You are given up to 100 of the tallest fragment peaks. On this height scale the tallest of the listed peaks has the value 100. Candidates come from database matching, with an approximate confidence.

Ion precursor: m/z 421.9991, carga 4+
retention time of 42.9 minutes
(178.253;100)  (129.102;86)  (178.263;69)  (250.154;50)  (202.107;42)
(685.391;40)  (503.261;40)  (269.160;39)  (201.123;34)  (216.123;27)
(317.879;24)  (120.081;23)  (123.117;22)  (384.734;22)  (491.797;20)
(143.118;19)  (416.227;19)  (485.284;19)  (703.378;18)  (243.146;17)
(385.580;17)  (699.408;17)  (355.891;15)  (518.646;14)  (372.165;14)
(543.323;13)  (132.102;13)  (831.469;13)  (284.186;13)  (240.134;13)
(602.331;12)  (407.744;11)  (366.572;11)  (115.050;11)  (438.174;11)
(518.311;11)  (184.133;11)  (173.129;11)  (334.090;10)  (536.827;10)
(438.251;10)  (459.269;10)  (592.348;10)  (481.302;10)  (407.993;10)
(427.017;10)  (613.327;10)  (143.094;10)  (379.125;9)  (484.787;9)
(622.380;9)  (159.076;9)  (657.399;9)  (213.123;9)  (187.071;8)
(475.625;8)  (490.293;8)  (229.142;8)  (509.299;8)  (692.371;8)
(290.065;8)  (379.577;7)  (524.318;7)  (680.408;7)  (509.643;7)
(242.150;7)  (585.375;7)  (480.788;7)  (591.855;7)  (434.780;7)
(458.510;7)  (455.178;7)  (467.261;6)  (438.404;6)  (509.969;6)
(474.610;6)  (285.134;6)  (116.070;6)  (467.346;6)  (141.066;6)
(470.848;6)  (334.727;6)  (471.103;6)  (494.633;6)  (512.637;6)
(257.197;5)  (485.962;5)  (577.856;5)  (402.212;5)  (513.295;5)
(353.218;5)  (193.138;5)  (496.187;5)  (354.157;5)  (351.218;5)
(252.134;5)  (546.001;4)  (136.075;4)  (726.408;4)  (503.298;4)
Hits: {"GGEKLQIKKTVSFHL": "99%"}
Mods: none
Molecular formula: C77H129N21O21
Precursor mass error: +0.1 ppm
Matched intensity: 24%
Bonds covered: 13 of 14
Protein's organism: Homo sapiens
Measured neutral mass: 1683.967 Da
Matched peaks: 115.050 -> b2, 120.081 -> Imm-F, 132.102 -> y1, 252.134 -> y4++, 269.160 -> y2, 354.157 -> internal SFH-H2O, 372.165 -> internal SFH, 407.744 -> y14++++, 407.993 -> y14++++ 13C, 416.227 -> y3, 467.261 -> b5-H2O, 481.302 -> y12+++, 491.797 -> b9++, 503.261 -> y4, 524.318 -> y13+++, 536.827 -> y9++, 543.323 -> y14+++, 591.855 -> b11++, 592.348 -> y10-NH3++, 602.331 -> y5, 613.327 -> b6, 657.399 -> y11++, 703.378 -> y6, 726.408 -> b7, 831.469 -> y7

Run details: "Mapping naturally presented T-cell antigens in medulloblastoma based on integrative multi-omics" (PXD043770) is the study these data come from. This sample is of Homo sapiens origin. Sample details: material: brain tumor tissue; clinical group: medulloblastoma; extract: HLA class II immunoprecipitation (Tü39 and L243). These peptides were analyzed without prior protease digestion. The instrument in this experiment was Orbitrap Fusion Lumos; ions were fragmented by HCD.